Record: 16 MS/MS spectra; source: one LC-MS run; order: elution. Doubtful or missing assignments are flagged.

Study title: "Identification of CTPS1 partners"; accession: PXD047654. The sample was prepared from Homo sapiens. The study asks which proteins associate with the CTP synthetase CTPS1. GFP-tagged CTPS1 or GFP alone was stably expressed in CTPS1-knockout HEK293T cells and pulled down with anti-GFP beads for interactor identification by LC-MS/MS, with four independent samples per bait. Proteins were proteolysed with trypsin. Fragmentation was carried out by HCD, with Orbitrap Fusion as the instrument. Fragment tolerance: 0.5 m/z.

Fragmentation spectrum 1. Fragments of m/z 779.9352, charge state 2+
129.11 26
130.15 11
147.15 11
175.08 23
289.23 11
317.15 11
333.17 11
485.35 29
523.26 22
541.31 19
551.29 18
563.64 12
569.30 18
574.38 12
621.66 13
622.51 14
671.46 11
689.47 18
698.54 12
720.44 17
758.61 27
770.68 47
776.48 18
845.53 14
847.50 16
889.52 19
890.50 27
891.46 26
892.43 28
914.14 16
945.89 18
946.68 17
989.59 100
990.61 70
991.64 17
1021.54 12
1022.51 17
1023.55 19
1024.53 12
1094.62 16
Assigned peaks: 129.11: y_1-H2O, 147.15: y_1, 317.15: y_3, 574.38: y_5, 671.46: y_6, 758.61: y_7, 770.68: prec-H2O²⁺
Top hit: KLVTTEQSPWALGK at M+1 (moderate)
Measured neutral mass: 1557.856 Da (M+1 peak)

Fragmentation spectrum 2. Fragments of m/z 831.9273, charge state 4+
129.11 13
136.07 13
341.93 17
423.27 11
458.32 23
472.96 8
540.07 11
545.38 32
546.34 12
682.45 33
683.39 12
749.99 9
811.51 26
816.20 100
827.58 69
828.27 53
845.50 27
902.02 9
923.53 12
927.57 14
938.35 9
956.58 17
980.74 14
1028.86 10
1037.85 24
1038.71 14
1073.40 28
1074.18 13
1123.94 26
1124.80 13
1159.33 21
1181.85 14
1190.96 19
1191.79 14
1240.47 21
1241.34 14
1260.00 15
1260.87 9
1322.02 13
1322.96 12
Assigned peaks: 136.07: imm(Y), 341.93: y_6²⁺, 423.27: y_7²⁺, 458.32: y_4, 472.96: y_8²⁺, 540.07: b_10²⁺, 545.38: y_5, 546.34: y_5 13C, 682.45: y_6, 683.39: y_6 13C, 811.51: y_23³⁺, 827.58: prec-H2O⁴⁺, 845.50: y_7, 927.57: y_8-NH3 or b_26³⁺, 956.58: y_27³⁺ or b_27³⁺, 980.74: y_18²⁺, 1037.85: y_19²⁺, 1073.40: y_20²⁺, 1123.94: y_21²⁺, 1159.33: y_22²⁺, 1181.85: b_23-H2O²⁺, 1190.96: b_23²⁺, 1240.47: b_24²⁺, 1260.00: y_24²⁺, 1322.02: b_25²⁺
Top hit: KLNTTTM[Oxidation]SNATANSSIRPIFGGTVYHSPVSR at M+1 (moderate); or KLNTTTM[Oxidation]SNATAN[Deamidated]SSIRPIFGGTVYHSPVSR (very low)
Measured neutral mass: 3323.680 Da (M+1 peak)

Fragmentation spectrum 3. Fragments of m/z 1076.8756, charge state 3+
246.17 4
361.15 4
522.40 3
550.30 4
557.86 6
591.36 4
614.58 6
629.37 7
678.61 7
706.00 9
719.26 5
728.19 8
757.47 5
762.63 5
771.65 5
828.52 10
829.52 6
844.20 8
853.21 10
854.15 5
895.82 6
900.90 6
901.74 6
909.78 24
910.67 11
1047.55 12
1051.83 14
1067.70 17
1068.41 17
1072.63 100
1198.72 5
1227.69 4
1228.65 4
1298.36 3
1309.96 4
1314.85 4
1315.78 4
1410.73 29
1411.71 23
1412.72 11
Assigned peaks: 550.30: b_5, 557.86: b_10²⁺, 614.58: b_11²⁺, 629.37: y_6, 678.61: b_12²⁺, 706.00: y_13²⁺, 728.19: b_13²⁺, 757.47: y_7, 771.65: b_14²⁺, 828.52: y_8, 829.52: y_8 13C, 844.20: y_15²⁺ or b_15-H2O²⁺, 853.21: b_15²⁺, 909.78: b_16²⁺, 1198.72: y_11, 1227.69: b_11, 1228.65: b_11 13C, 1410.73: y_13, 1411.71: y_13 13C
Top hit: LNGHQLENHALKVSYIPDEQIAQGPENGR at M+1 (low); or LNGHQLEN[Deamidated]HALKVSYIPDEQIAQGPENGR (very low); or LN[Deamidated]GHQLENHALKVSYIPDEQIAQGPENGR (very low)
Measured neutral mass: 3227.605 Da (M+1 peak)

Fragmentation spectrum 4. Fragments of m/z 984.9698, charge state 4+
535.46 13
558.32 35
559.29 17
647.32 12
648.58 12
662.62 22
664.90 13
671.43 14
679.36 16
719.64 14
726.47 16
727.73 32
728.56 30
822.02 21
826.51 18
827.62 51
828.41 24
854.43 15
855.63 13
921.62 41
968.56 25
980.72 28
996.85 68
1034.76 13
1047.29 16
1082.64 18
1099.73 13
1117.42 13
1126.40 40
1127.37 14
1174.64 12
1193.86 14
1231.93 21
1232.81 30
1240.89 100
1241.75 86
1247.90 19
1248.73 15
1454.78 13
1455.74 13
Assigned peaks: 535.46: b_10²⁺, 558.32: b_5, 559.29: b_5 13C, 648.58: y_7, 671.43: b_13²⁺, 726.47: b_7, 826.51: a_8, 854.43: b_8, 968.56: b_9, 1099.73: y_20²⁺, 1126.40: b_11, 1127.37: b_11 13C, 1240.89: y_23²⁺, 1454.78: b_14, 1455.74: b_14 13C
Top hit: RGWGTPAQNTGTNLPSVEWNKLPSNQHSNDSANGN[Deamidated]GK at M+2 (very low); or RGWGTPAQNTGTNLPSVEWNKLPSNQHSNDSAN[Deamidated]GNGK at M+2 (very low); or RGWGTPAQNTGTNLPSVEWNKLPSN[Deamidated]QHSNDSANGNGK at M+2 (very low); or RGWGTPAQNTGTNLPSVEWNKLPSNQHSN[Deamidated]DSANGNGK at M+2 (very low)
Measured neutral mass: 3935.850 Da (M+2 peak)

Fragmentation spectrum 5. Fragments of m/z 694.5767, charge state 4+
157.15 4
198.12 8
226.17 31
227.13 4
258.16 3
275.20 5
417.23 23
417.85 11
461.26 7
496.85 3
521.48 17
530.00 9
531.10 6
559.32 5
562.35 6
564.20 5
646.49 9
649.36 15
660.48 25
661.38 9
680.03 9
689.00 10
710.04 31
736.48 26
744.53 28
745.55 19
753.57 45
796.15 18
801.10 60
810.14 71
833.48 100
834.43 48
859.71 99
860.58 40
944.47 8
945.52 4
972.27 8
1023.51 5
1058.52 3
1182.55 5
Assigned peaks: 275.20: y_2, 417.23: y_8²⁺, 461.26: y_4, 530.00: y_10²⁺, 562.35: y_5, 649.36: y_6, 660.48: b_8²⁺, 710.04: b_9²⁺ or b_16³⁺, 736.48: y_7, 753.57: b_10²⁺, 801.10: b_11-H2O²⁺, 810.14: b_11²⁺, 833.48: y_8, 834.43: y_8 13C, 859.71: b_12²⁺, 944.47: y_9-NH3, 945.52: y_9-NH3 13C, 972.27: b_14²⁺, 1058.52: y_10, 1182.55: b_7
Top hit: RENFC[Glutathione]NIHVSLVPQPSSTGEQK (moderate)
Measured neutral mass: 2774.278 Da

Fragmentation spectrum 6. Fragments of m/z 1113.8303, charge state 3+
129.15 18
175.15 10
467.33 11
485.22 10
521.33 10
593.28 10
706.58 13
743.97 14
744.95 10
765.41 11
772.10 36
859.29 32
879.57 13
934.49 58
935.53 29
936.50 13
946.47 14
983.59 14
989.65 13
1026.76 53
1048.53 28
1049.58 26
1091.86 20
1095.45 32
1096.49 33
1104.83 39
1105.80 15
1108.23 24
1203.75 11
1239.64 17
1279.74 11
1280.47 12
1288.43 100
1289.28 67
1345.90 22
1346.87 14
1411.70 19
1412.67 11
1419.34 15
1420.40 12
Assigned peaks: 175.15: y_1, 485.22: b_5-H2O, 521.33: y_5, 593.28: y_11²⁺, 706.58: y_13²⁺, 765.41: b_7, 772.10: y_14²⁺, 859.29: y_24³⁺, 934.49: y_9, 935.53: y_9 13C, 946.47: b_9-NH3 or y_26³⁺, 989.65: y_27³⁺, 1026.76: y_19²⁺, 1048.53: y_10, 1095.45: y_20²⁺, 1108.23: prec-H2O³⁺, 1203.75: b_22²⁺, 1239.64: y_23²⁺, 1280.47: b_24²⁺, 1288.43: y_24²⁺ or b_12, 1345.90: y_25²⁺, 1411.70: y_13, 1412.67: y_13 13C, 1419.34: y_26²⁺
Top hit: ANSTEFDPTTSHPVVVDMPEHNPGQMGGTMR (high)
Precursor mass error: -1.9 ppm | Intensity explained: 64% | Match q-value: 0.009 | Measured neutral mass: 3338.469 Da | Cleavage: one end was not made by the enzyme | Order taken from the database: A1-T4, T9-S11, P13-D17, P19-E20, P23-G24, Q25-M26, G27-M30

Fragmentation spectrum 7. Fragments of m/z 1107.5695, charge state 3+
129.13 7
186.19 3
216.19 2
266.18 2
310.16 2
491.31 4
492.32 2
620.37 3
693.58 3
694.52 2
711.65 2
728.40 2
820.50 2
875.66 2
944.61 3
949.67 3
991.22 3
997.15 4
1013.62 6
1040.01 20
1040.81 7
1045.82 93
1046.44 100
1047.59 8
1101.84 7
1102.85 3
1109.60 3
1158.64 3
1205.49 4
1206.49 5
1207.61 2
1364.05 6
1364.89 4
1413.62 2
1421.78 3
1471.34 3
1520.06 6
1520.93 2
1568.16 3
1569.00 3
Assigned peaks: 129.13: y_1-H2O, 186.19: b_2, 266.18: b_3-NH3, 491.31: y_4, 620.37: y_5, 711.65: y_12²⁺, 820.50: y_7, 875.66: y_15²⁺, 949.67: y_8, 1045.82: y_28³⁺, 1206.49: y_10, 1207.61: y_10 13C, 1421.78: y_12
Top hit: GKPPDVSTEAFLTNLSIQSKQEETVESKEK at M+1 (low); or GKPPDVSTEAFLTN[Deamidated]LSIQSKQEETVESKEK (very low); or GKPPDVSTEAFLTNLSIQ[Deamidated]SKQEETVESKEK (very low)
Measured neutral mass: 3319.687 Da (M+1 peak)

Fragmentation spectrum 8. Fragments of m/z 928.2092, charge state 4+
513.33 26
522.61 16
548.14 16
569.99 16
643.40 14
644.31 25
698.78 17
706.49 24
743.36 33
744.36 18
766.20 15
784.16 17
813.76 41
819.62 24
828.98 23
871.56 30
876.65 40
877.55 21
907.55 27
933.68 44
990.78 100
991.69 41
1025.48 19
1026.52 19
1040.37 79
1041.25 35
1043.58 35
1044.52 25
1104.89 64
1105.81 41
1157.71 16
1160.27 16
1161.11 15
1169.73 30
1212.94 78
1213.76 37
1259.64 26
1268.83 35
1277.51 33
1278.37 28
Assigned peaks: 522.61: b_9²⁺, 643.40: b_11²⁺, 644.31: b_5, 698.78: y_12²⁺, 743.36: b_6, 744.36: b_6 13C, 784.16: y_14²⁺, 819.62: y_15²⁺, 871.56: b_7, 876.65: y_16²⁺, 990.78: y_18²⁺, 1025.48: b_9-H2O, 1040.37: y_19²⁺, 1043.58: b_9, 1044.52: b_9 13C, 1104.89: y_20²⁺, 1160.27: y_21-H2O²⁺, 1212.94: y_22²⁺, 1259.64: y_11, 1277.51: y_23²⁺
Top hit: KEEQEVQATLESEEVDLNAGLHGNWTLENAKAR at M+1 (moderate); or KEEQEVQATLESEEVDLN[Deamidated]AGLHGNWTLENAKAR (very low)
Measured neutral mass: 3708.808 Da (M+1 peak)

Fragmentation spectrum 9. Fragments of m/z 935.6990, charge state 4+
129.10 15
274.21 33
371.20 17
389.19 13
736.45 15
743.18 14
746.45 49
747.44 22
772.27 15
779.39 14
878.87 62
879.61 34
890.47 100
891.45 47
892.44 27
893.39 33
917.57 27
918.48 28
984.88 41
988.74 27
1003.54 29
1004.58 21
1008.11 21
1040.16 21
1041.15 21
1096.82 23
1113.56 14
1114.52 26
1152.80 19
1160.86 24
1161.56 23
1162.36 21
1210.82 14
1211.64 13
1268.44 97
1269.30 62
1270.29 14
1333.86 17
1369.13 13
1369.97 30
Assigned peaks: 274.21: y_2, 371.20: b_3-H2O or y_3-H2O, 389.19: b_3 or y_3, 736.45: b_13²⁺, 746.45: y_6, 747.44: y_6 13C, 772.27: b_14²⁺, 878.87: b_16²⁺, 890.47: y_8, 891.45: y_8 13C, 917.57: b_8, 1003.54: y_9, 1040.16: b_20²⁺, 1096.82: b_21²⁺, 1113.56: b_10, 1210.82: b_23²⁺, 1268.44: b_24²⁺, 1333.86: b_25²⁺, 1369.13: b_26²⁺
Top hit: KEMQVTEAPVTQEAVN[Deamidated]GHGALEVDMALGSPEMDVR (moderate); or KEMQ[Deamidated]VTEAPVTQEAVNGHGALEVDMALGSPEMDVR (very low); or KEMQVTEAPVTQ[Deamidated]EAVNGHGALEVDMALGSPEMDVR (very low)
Measured neutral mass: 3738.767 Da

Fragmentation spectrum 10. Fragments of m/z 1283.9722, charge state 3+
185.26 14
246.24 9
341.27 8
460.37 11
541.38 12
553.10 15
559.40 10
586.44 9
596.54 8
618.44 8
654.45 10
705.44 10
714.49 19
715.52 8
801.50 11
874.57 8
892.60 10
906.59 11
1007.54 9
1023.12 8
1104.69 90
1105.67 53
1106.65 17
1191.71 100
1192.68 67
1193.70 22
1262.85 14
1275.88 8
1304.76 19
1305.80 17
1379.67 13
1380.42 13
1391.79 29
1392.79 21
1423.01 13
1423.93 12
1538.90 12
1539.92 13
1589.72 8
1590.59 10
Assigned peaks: 185.26: a_2, 246.24: y_2, 341.27: y_3-H2O, 460.37: y_4, 541.38: b_6-H2O, 553.10: y_11²⁺, 559.40: b_6, 596.54: y_12²⁺, 618.44: y_6, 654.45: b_7-H2O, 705.44: y_7, 801.50: y_8-H2O, 874.57: b_9-H2O, 892.60: b_9, 906.59: y_9, 1007.54: y_10, 1104.69: y_11, 1105.67: y_11 13C, 1191.71: y_12, 1192.68: y_12 13C, 1304.76: y_13, 1305.80: y_13 13C, 1391.79: y_14, 1392.79: y_14 13C, 1423.01: y_27²⁺, 1538.90: y_15, 1539.92: y_15 13C, 1589.72: y_30²⁺
Top hit: VISGTTLGYLSPKDMNQPSSSFFSISPTSNSSATIAR at M+1 (very low); or VISGTTLGYLSPKDMN[Deamidated]QPSSSFFSISPTSNSSATIAR (very low); or VISGTTLGYLSPKDMNQ[Deamidated]PSSSFFSISPTSNSSATIAR (very low)
Measured neutral mass: 3848.895 Da (M+1 peak)

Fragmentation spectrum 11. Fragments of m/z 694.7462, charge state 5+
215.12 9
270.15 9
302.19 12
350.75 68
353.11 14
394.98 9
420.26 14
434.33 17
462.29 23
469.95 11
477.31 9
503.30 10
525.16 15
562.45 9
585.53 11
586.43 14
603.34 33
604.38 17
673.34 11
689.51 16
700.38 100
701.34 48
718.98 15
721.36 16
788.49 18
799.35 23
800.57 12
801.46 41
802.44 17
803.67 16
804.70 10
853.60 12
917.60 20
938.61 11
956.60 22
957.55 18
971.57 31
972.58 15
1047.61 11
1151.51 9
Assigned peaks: 302.19: y_5²⁺, 350.75: y_6²⁺, 525.16: b_6, 603.34: y_5, 604.38: y_5 13C, 700.38: y_6, 701.34: y_6 13C, 721.36: b_8, 801.46: y_7, 802.44: y_7 13C, 917.60: y_17²⁺, 971.57: y_9, 972.58: y_9 13C, 1047.61: b_12
Top hit: GAMPPAPVPAGTPAPPGPATM[Oxidation]MPDGTLGLTPPTTER at M+2 (very low); or GAMPPAPVPAGTPAPPGPATMM[Oxidation]PDGTLGLTPPTTER at M+2 (very low)
Measured neutral mass: 3468.695 Da (M+2 peak)

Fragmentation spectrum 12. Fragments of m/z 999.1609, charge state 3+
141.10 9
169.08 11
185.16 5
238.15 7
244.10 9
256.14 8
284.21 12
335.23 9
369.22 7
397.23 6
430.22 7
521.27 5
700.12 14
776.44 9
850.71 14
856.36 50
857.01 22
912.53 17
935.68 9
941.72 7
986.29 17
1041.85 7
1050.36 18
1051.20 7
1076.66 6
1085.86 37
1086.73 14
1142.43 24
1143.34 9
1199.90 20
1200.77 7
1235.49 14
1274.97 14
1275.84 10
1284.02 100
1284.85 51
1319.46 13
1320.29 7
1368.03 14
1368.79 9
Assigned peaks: 244.10: b_3-H2O, 335.23: y_3, 430.22: b_5, 521.27: y_5, 700.12: y_12²⁺, 776.44: y_7-H2O, 856.36: b_17²⁺ or y_23³⁺, 912.53: y_25³⁺, 935.68: y_16²⁺, 986.29: y_17²⁺, 1050.36: y_18²⁺, 1076.66: y_19-H2O²⁺, 1085.86: y_19²⁺, 1142.43: y_20²⁺, 1199.90: y_21²⁺, 1235.49: y_22²⁺, 1274.97: y_23-H2O²⁺ or y_23-NH3²⁺, 1284.02: y_23²⁺, 1319.46: y_24²⁺, 1368.03: y_25²⁺
Top hit: SSSPAPADIAQTVQEDLRTFSW[Oxidation]ASVTSK (moderate)
Measured neutral mass: 2994.461 Da

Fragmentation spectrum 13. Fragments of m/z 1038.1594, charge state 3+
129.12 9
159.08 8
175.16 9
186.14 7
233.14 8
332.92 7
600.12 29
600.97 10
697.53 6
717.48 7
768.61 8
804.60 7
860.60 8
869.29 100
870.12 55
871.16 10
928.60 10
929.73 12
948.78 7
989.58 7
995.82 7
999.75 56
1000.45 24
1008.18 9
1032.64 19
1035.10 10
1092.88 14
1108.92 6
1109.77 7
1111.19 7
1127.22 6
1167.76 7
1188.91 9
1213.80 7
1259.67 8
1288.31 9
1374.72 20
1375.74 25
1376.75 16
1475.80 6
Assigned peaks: 159.08: imm(W), 175.16: y_1, 186.14: b_3²⁺, 332.92: y_4²⁺, 600.12: y_8²⁺, 869.29: y_12²⁺, 928.60: b_8, 1259.67: b_11, 1374.72: b_12, 1375.74: b_22²⁺
Top hit: DVRDTVLEPYADPYYDYEIERFWR at M+2 (high)
Intensity explained: 37% | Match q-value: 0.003 | Measured neutral mass: 3111.456 Da (M+2 peak) | Order taken from the database: D1-R3, D4-E8, P9-A11, P13-D16, Y17-E20, R21-F22

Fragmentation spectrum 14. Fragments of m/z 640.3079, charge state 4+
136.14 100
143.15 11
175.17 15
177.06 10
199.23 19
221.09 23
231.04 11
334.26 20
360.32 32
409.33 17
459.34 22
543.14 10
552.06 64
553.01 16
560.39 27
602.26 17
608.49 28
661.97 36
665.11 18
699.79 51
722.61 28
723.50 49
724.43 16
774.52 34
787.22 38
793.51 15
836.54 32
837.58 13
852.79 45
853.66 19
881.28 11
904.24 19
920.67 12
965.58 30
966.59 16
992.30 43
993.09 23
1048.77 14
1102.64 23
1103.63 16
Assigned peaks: 136.14: imm(Y), 175.17: y_1, 221.09: b_2, 334.26: b_3, 360.32: y_3, 459.34: y_4, 552.06: y_9²⁺, 560.39: y_5, 608.49: y_10²⁺, 665.11: y_11²⁺, 722.61: y_12²⁺, 723.50: y_6, 724.43: y_6 13C, 787.22: y_13²⁺, 836.54: y_7, 837.58: y_7 13C, 852.79: y_14²⁺, 965.58: y_8, 966.59: y_8 13C, 1102.64: y_9, 1103.63: y_9 13C
Top hit: YGIIC[Glutathione]MEDLIHEIYTVGKR (high)
Precursor mass error: +0.4 ppm | Intensity explained: 63% | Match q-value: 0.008 | Measured neutral mass: 2557.202 Da | Order taken from the database: Y1-G2, I4-C5, G17-K18

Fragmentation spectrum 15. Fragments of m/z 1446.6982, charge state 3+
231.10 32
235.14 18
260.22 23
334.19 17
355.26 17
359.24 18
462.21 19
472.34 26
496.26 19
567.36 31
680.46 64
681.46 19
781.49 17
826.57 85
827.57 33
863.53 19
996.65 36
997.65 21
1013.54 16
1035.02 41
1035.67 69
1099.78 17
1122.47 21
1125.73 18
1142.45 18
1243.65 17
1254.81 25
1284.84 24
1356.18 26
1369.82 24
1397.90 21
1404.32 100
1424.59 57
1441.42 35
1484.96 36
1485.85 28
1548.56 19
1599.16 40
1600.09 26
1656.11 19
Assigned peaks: 260.22: y_2, 359.24: y_3, 472.34: y_4, 496.26: b_2, 826.57: y_7, 827.57: y_7 13C, 863.53: y_15²⁺, 996.65: y_9, 997.65: y_9 13C, 1035.02: y_18²⁺, 1099.78: y_19²⁺, 1125.73: y_10, 1142.45: b_8, 1243.65: b_9, 1254.81: y_11, 1369.82: y_12, 1424.59: y_25²⁺, 1484.96: y_13, 1485.85: y_13 13C, 1548.56: y_27²⁺, 1599.16: y_28²⁺
Top hit: C[Glutathione]SEGSFLLTTFPRPVTVEPMDQLDDEEGLPEKLVIK (very low)
Measured neutral mass: 4337.073 Da

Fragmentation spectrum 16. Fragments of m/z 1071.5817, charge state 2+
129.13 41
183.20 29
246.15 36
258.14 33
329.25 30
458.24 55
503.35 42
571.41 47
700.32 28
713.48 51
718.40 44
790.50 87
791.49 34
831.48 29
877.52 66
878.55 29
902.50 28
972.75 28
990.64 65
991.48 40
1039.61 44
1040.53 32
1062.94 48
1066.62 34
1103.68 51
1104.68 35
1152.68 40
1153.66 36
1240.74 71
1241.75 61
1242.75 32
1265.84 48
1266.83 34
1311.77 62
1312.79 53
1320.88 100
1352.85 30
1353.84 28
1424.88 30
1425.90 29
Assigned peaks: 129.13: y_1-H2O, 183.20: b_2-H2O, 246.15: y_2, 329.25: b_3, 458.24: b_4, 503.35: y_5, 571.41: b_5, 700.32: b_6-H2O, 718.40: b_6, 790.50: y_7, 791.49: y_7 13C, 831.48: b_7, 877.52: y_8, 878.55: y_8 13C, 902.50: b_8, 990.64: y_9, 991.48: y_9 13C, 1039.61: b_9, 1040.53: b_9 13C, 1062.94: prec-H2O²⁺, 1103.68: y_10, 1104.68: y_10 13C, 1152.68: b_10, 1153.66: b_10 13C, 1240.74: y_11, 1241.75: y_11 13C, 1265.84: b_11, 1266.83: b_11 13C, 1311.77: y_12, 1312.79: y_12 13C, 1352.85: b_12, 1353.84: b_12 13C, 1424.88: y_13, 1425.90: y_13 13C
Top hit: SLQELFLAHILSPW[Trp->Kynurenin]GAEVK (high)
Precursor mass error: -1.5 ppm | Intensity explained: 84% | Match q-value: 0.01 | Measured neutral mass: 2141.149 Da | Order taken from the database: S1-Q3, P13-W14, G15-E17, V18-K19